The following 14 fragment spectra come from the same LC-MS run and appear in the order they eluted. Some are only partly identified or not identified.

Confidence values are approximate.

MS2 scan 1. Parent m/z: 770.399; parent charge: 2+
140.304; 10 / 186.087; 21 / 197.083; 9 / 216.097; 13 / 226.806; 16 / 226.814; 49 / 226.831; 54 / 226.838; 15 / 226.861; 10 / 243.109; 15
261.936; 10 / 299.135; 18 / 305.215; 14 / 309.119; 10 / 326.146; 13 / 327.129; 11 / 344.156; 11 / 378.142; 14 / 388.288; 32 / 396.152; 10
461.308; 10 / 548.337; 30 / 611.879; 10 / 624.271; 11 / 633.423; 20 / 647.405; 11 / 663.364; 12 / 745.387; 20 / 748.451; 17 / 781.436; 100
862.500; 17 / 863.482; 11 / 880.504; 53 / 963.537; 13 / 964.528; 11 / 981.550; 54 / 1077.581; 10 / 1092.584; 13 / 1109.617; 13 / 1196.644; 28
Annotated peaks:
ion	m/z
b2+	186.087
y2-H2O+	216.097
b3+	243.109
cleaved tag	305.215
b4-H2O+	326.146
b4-NH3+	327.129
b4+	344.156
internal-K[TMTpro]D	548.337
internal-TVK[TMTpro]	633.423
internal-VK[TMTpro]D	647.405
internal-TVK[TMTpro]D	748.451
y4+	781.436
y5-H2O+	862.500
y5-NH3+	863.482
y5+	880.504
y6-H2O+	963.537
y6-NH3+	964.528
y6+	981.550
y7-NH3+	1092.584
y7+	1109.617
y8+	1196.644
Peptide: ANGTSQTVK[TMTpro]DNT
How sure: 0.99
Also possible: none found
Share of listed intensity explained: 60%; Backbone bonds with an ion: 7 of 11; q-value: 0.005

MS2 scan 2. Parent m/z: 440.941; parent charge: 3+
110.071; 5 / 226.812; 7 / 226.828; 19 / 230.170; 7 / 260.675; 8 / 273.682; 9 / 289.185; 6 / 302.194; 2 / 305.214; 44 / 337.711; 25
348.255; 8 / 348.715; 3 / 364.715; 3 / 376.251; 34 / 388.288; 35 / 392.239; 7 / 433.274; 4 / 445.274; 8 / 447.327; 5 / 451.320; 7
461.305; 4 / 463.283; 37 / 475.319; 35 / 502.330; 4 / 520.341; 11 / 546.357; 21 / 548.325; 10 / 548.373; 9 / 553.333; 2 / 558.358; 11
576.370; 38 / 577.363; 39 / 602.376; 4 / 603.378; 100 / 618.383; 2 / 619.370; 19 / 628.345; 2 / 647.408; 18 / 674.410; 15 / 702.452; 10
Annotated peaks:
ion	m/z
y2++	260.675
y3++	289.185
cleaved tag	305.214
y4++	337.711
a1+	348.255
y5-NH3++	364.715
b1+	376.251
b2-H2O+	445.274
y1+	451.320
b2+	463.283
y2-H2O+	502.330
y2+	520.341
a3+	548.373
b3-H2O+	558.358
b3+	576.370
y3+	577.363
b4+	647.408
y4+	674.410
Peptide: [TMTpro]-ASLAPGS[Dehydrated]K[TMTpro]
How sure: 0.90
Also possible: none found
Share of listed intensity explained: 51%; Backbone bonds with an ion: 7 of 7; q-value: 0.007

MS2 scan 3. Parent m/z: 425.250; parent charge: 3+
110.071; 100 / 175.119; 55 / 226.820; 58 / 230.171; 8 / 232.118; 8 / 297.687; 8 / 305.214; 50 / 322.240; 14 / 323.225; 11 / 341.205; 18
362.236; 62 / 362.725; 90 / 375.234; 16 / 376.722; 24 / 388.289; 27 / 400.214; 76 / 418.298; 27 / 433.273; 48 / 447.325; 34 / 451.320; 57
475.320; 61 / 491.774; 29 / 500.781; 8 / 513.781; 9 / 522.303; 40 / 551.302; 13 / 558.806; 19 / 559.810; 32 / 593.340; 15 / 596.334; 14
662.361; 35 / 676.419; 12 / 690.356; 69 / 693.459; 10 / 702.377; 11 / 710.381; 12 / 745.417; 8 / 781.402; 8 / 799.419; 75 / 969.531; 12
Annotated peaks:
ion	m/z
imm H	110.071
y1+	175.119
b3-H2O++	297.687
cleaved tag	305.214
b4++	341.205
b1+	362.236
y3+	375.234
b5++	376.722
y7++	400.214
a2+	447.325
b2+	475.320
b7-H2O++	491.774
b7++	500.781
y4+	522.303
y5+	593.340
y6+	662.361
y7-H2O+	781.402
y7+	799.419
Peptide: [TMTpro]-GLHS[Dehydrated]AFTVR
How sure: 0.90
Also possible: none found
Share of listed intensity explained: 56%; Backbone bonds with an ion: 8 of 8; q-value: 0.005

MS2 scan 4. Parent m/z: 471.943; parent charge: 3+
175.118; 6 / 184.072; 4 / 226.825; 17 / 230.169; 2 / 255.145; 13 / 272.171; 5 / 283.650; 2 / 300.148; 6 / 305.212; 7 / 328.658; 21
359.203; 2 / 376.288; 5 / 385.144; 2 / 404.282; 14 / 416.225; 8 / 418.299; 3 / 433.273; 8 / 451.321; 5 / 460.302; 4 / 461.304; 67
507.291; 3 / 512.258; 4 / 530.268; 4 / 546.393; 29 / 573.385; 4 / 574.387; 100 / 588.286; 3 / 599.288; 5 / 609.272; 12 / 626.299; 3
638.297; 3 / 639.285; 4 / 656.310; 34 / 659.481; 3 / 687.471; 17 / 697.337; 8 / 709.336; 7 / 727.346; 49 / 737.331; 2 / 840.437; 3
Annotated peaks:
ion	m/z
y1+	175.118
internal-GS[Dehydrated]G	184.072
y2-NH3+	255.145
y2+	272.171
y7++	300.148
cleaved tag	305.212
y8++	328.658
y3+	359.203
a1+	376.288
b1+	404.282
y4+	416.225
b2+	461.304
y6-H2O+	512.258
y6+	530.268
a3+	546.393
b3+	574.387
y7+	599.288
y8-H2O+	638.297
y8-NH3+	639.285
y8+	656.310
a4+	659.481
b4+	687.471
y9-H2O+	709.336
y9+	727.346
y10+	840.437
Peptide: [TMTpro]-VGLIAGS[Dehydrated]GGGSPR
How sure: 0.90
Also possible: none found
Share of listed intensity explained: 84%; Backbone bonds with an ion: 11 of 12; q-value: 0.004

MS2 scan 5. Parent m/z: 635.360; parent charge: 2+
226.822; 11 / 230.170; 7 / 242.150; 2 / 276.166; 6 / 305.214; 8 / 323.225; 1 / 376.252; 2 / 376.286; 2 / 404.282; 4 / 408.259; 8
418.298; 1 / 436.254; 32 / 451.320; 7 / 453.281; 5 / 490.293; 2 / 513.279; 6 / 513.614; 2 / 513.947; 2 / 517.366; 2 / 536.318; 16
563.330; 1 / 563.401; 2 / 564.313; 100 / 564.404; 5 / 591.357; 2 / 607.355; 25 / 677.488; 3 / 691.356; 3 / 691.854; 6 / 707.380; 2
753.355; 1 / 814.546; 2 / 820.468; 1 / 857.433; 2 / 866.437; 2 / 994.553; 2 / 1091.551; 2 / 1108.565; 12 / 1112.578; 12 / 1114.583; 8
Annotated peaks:
ion	m/z
y2+	276.166
cleaved tag	305.214
a1+	376.286
b1+	404.282
b2+	517.366
y6+	753.355
y7+	866.437
b6+	994.553
Peptide: [TMTpro]-VITW[Trp->Kynurenin]GETR
How sure: 0.35
Also possible: none found

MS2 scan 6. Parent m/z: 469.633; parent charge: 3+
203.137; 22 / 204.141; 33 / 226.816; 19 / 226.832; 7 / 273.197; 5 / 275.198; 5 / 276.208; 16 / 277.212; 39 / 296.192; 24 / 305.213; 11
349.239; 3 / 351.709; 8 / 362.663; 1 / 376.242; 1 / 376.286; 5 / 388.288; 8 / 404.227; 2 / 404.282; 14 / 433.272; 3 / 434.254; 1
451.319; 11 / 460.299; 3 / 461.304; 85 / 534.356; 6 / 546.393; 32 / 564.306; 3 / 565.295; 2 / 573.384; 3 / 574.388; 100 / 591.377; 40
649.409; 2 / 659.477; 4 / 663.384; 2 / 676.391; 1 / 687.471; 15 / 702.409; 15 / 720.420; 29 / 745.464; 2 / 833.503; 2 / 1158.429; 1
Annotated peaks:
ion	m/z
y3++	296.192
cleaved tag	305.213
y4-H2O++	351.709
a1+	376.286
b1+	404.282
y1+	451.319
b2+	461.304
y2+	534.356
a3+	546.393
b3+	574.388
y3+	591.377
a4+	659.477
b4+	687.471
y4-H2O+	702.409
y4+	720.420
y5+	833.503
Peptide: [TMTpro]-VGLIEGT[Dehydrated]K[TMTpro]
How sure: 0.90
Also possible: none found
Share of listed intensity explained: 69%; Backbone bonds with an ion: 7 of 7; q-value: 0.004

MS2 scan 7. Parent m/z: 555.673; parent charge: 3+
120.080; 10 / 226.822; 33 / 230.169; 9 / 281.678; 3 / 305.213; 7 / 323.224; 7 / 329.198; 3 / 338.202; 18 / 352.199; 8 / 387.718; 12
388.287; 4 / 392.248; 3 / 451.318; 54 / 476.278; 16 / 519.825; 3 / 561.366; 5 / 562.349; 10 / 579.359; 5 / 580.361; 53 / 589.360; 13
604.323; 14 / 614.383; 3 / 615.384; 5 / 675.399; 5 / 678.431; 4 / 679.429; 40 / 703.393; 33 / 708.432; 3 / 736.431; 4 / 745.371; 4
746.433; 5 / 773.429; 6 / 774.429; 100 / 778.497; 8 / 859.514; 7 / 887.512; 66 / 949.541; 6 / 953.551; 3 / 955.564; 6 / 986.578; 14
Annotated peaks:
ion	m/z
y2-H2O++	281.678
cleaved tag	305.213
y1+	451.318
y2-H2O+	562.349
y2+	580.361
b3+	604.323
a4+	675.399
y3+	679.429
b4+	703.393
a5+	746.433
b5+	774.429
y4+	778.497
a6+	859.514
b6+	887.512
b7+	986.578
Peptide: [TMTpro]-Q[Ammonia-loss]STVALVVEK[TMTpro]
How sure: 0.70
Also possible: none found

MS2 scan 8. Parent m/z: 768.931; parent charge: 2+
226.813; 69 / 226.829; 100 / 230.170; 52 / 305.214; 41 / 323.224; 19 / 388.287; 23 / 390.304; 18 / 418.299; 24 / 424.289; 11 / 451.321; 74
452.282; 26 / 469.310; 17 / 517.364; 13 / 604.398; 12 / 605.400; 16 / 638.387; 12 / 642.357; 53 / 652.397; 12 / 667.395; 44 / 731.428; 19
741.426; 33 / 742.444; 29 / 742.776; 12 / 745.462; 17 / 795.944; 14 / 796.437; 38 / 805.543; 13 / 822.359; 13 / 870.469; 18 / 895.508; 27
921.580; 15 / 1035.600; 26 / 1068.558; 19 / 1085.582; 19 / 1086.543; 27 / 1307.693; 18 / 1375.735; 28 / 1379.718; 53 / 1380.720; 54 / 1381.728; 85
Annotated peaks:
ion	m/z
cleaved tag	305.214
a1+	424.289
y1+	451.321
b1+	452.282
b2+	642.357
y3+	667.395
b3+	741.426
y4+	796.437
b4+	870.469
y5+	895.508
y6-NH3+	1068.558
y6+	1085.582
b6+	1086.543
Peptide: [TMTpro]-FW[Trp->Kynurenin]VESEK[TMTpro]
How sure: 0.90
Also possible: none found
Share of listed intensity explained: 36%; Backbone bonds with an ion: 5 of 6; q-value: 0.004

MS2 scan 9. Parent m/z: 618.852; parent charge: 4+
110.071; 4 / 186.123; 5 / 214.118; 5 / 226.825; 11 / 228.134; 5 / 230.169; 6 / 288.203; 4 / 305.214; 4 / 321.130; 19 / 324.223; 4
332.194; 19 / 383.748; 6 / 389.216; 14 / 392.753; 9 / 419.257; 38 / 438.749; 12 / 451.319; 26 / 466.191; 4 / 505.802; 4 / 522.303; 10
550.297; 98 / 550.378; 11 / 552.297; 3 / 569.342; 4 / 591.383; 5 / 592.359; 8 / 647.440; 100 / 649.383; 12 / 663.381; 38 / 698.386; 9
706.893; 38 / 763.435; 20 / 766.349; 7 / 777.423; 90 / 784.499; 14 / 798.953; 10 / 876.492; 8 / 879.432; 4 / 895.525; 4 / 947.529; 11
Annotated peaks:
ion	m/z
imm H	110.071
internal-NV-CO	186.123
internal-NV	214.118
internal-IN	228.134
cleaved tag	305.214
y3++	324.223
y4++	392.753
b1+	419.257
y1+	451.319
a2+	522.303
b2+	550.297
y8++	592.359
y3+	647.440
y9++	649.383
b3+	663.381
y10-NH3++	698.386
y10++	706.893
y11++	763.435
b4+	777.423
y4+	784.499
y12++	798.953
b5+	876.492
y5-NH3+	895.525
b6+	947.529
Peptide: [TMTpro]-NMINVALN[Deamidated]NGTLQHPVK[TMTpro]
How sure: 0.65
Also possible: [TMTpro]-NMINVALNN[Deamidated]GTLQHPVK[TMTpro] (confidence 0.35)
The doubt is over which residue is modified.

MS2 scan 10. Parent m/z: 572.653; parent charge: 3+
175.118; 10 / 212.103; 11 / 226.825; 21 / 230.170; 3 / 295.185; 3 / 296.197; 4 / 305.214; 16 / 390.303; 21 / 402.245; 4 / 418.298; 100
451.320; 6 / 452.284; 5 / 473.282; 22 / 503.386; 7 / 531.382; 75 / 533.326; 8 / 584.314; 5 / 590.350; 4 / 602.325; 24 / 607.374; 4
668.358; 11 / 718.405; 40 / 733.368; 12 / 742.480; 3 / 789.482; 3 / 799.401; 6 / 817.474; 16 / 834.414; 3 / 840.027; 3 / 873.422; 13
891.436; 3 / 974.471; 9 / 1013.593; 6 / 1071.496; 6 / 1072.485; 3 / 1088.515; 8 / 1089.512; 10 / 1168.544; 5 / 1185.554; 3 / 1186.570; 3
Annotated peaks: none
Peptide: not identified

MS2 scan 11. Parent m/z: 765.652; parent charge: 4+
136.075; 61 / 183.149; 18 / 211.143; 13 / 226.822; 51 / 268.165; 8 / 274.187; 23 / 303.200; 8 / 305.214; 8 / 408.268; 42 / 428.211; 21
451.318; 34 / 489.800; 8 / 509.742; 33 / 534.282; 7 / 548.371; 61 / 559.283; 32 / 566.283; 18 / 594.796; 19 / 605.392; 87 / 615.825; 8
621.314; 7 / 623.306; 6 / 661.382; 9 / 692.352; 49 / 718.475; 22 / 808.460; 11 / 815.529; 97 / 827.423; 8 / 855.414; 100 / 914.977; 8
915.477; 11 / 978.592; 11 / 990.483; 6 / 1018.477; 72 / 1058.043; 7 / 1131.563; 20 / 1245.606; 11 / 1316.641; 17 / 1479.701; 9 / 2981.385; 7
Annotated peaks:
ion	m/z
imm Y	136.075
internal-PLG	268.165
cleaved tag	305.214
b2+	534.282
b3+	621.314
b4+	692.352
a5+	827.423
b5+	855.414
a6+	990.483
b6+	1018.477
b7+	1131.563
b9+	1245.606
b10+	1316.641
b11+	1479.701
Peptide: [TMTpro]-NDSAYYIGGAYPLGPK[TMTpro]TYLGLAM[Oxidation]
How sure: 0.80
Also possible: none found

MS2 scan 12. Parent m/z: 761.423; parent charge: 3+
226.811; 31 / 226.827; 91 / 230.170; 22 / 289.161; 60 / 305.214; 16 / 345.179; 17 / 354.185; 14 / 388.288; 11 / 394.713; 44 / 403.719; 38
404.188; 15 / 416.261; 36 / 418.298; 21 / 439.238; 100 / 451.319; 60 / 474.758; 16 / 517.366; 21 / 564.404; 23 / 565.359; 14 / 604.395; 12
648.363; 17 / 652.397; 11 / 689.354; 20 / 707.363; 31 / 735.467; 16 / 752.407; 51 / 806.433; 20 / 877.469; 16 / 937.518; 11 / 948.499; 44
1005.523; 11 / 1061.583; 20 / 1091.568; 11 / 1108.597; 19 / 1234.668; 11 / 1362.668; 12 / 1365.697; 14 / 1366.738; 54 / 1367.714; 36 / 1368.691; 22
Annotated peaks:
ion	m/z
cleaved tag	305.214
y1+	451.319
y2+	564.404
b5-H2O+	689.354
b5+	707.363
y4+	735.467
b6+	806.433
b7+	877.469
y6+	937.518
b8+	948.499
b9+	1061.583
y8-NH3+	1091.568
y8+	1108.597
Peptide: [TMTpro]-GSGNSVAALLGNSN[Deamidated]GNLK[TMTpro]
How sure: 0.95
Also possible: none found
Share of listed intensity explained: 28%; Backbone bonds with an ion: 10 of 17; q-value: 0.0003

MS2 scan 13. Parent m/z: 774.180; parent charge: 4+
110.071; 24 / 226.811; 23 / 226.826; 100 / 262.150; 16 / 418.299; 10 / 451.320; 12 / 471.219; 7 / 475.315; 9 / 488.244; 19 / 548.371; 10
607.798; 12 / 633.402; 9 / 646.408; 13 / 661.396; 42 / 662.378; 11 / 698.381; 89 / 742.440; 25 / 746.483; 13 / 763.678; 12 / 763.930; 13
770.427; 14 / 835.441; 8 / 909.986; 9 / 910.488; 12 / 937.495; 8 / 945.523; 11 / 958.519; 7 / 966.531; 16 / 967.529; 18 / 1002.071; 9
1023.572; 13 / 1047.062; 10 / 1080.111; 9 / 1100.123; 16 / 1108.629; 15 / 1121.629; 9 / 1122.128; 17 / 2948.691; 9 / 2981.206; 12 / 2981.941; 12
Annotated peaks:
ion	m/z
imm H	110.071
y2+	262.150
b1+	418.299
y4-NH3+	471.219
y4+	488.244
b3+	646.408
y6+	698.381
y7+	835.441
b13++	909.986
b13++ iso1	910.488
b14++	966.531
b17-NH3++	1121.629
b17-NH3++ iso1	1122.128
Peptide: [TMTpro]-LLDQ[Deamidated]ARYSSRPPEILLTHPLPESR
How sure: 0.40
Also possible: none found

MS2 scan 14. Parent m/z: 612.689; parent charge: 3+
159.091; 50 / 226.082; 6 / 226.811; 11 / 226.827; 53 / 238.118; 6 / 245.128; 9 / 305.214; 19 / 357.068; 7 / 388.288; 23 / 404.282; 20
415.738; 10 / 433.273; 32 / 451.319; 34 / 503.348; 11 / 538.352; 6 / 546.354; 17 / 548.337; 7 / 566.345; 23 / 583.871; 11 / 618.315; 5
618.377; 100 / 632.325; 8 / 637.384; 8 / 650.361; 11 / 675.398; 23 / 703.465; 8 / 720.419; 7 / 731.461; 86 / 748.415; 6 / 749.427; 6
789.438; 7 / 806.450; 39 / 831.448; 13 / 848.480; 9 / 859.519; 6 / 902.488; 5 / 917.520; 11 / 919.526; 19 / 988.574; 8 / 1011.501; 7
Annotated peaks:
ion	m/z
imm W	159.091
cleaved tag	305.214
b1+	404.282
y5-H2O++	415.738
y1+	451.319
b2+	503.348
y2-H2O+	548.337
y2+	566.345
b3+	618.377
y3+	637.384
a4+	703.465
y4+	720.419
b4+	731.461
y5-NH3+	831.448
y5+	848.480
y6-NH3+	902.488
b6+	988.574
Peptide: [TMTpro]-VVDIWAQT[Dehydrated]ADK[TMTpro]
How sure: 0.90
Also possible: none found
Share of listed intensity explained: 56%; Backbone bonds with an ion: 9 of 10; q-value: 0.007

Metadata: Proteolytic enzyme: trypsin. The instrument in this experiment was Orbitrap Fusion Lumos.